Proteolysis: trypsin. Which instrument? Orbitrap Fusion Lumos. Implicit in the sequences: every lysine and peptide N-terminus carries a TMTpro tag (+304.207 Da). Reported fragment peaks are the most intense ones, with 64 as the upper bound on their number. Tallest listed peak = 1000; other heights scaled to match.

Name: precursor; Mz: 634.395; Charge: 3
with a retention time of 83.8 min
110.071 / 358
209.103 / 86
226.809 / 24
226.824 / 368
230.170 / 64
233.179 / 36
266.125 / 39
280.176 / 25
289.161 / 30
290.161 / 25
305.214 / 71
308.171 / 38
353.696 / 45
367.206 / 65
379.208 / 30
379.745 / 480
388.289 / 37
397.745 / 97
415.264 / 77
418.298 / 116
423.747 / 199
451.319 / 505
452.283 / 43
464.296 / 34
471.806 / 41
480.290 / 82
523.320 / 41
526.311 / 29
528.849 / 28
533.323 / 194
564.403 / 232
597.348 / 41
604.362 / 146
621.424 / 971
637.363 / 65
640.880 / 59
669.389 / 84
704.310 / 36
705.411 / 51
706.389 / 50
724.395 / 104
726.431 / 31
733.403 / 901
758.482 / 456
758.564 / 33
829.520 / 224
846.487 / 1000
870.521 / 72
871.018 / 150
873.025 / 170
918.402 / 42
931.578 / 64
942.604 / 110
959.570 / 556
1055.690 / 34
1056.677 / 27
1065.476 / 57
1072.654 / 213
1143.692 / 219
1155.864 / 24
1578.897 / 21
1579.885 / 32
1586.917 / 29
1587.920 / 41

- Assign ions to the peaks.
  110.071 is immonium H | 209.103 is int(AH) | 266.125 is int(AHG) | 305.214 is tag ion | 308.171 is int(HGL) | 379.208 is int(LAHG) | 379.745 is y4++ | 415.264 is y5++ | 418.298 is b1 | 451.319 is y1 | 471.806 is y6++ | 533.323 is b2 | 564.403 is y2 | 604.362 is b3 | 621.424 is y3 | 640.880 is b9++ | 669.389 is b10++ | 705.411 is a4 | 733.403 is b4 | 758.482 is y4 | 829.520 is y5 | 846.487 is b5 | 931.578 is a6 | 942.604 is y6 | 959.570 is b6 | 1055.690 is y7 | 1072.654 is b7 | 1143.692 is b8

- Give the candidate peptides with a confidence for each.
  - LDAELLLAHGLK: 99%

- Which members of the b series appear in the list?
  b1, b2, b3, b4, b5, b6, b7, b8, b9 and b10.

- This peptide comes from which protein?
  Release factor glutamine methyltransferase (hemK, Q6MRK8), residues 24 to 35.

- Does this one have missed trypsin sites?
  No site was missed.

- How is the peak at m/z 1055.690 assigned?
  m/z 1055.690 is assigned as y7, that is, the last 7 residues (LLAHGLK), charge 1+.